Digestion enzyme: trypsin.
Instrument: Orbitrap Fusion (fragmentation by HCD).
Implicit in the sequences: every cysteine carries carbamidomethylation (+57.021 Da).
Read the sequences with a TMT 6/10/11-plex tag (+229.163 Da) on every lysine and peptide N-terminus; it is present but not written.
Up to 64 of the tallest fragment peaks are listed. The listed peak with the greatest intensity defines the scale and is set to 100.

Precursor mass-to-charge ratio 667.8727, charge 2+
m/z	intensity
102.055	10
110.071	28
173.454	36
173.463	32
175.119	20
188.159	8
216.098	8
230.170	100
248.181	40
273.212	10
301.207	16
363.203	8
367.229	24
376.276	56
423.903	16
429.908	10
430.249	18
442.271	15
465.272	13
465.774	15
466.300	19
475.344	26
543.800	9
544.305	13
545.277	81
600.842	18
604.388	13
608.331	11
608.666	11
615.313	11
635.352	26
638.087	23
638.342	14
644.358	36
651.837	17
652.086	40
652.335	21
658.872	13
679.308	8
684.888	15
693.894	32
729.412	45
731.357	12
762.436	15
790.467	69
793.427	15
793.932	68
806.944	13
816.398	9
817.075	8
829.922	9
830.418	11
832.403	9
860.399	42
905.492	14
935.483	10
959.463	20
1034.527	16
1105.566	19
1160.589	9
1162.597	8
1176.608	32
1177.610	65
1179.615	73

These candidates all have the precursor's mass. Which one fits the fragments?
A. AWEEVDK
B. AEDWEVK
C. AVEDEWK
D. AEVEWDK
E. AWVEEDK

The answer is AEDWEVK, option B. Ion types: b and y; matched: 4 for A, 12 for B, 5 for C, 6 for D and 4 for E.

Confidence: high
Fragment assignments: 376.276 -> y1 | 475.344 -> y2 | 604.388 -> y3 | 790.467 -> y4 | 905.492 -> y5 | 1034.527 -> y6 | 301.207 -> b1 | 430.249 -> b2 | 545.277 -> b3 | 731.357 -> b4 | 860.399 -> b5 | 959.463 -> b6 | 273.212 -> a1 | 832.403 -> a5 | 658.872 -> precursor-H2O(2+) | 102.055 -> immonium E | 230.170 -> tag ion